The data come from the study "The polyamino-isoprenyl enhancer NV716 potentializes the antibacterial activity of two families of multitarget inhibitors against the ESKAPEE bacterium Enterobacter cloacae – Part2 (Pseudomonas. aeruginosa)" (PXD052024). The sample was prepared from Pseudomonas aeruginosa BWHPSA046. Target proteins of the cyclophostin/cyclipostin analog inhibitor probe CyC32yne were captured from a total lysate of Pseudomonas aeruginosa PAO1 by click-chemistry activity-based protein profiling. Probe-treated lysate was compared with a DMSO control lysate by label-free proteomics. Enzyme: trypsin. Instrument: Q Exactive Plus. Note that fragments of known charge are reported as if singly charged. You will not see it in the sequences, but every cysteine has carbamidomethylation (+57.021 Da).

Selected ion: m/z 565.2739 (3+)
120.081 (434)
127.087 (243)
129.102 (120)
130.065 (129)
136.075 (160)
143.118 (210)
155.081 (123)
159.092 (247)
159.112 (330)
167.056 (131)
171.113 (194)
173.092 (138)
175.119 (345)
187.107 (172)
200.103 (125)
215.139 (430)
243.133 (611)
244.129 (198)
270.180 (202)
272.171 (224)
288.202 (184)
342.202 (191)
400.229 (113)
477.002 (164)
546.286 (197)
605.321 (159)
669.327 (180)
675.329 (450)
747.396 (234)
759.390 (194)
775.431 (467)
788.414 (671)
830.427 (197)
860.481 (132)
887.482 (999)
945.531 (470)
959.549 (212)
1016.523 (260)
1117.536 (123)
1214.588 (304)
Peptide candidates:
* ATAQWFVGM[+15.9949]DK[+43.0058]QPR, probability 40%
* something else, probability 60%
Measured neutral mass: 1692.800 Da
Peak annotations:
y1 +R: 175.12
y2 +P: 272.17
y3 +Q: 400.23
b2 +AT: 173.09
b3 +A: 244.13
y5-NH3: 669.33
b2-H2O: 155.08
Imm-F: 120.08
Imm-W: 159.09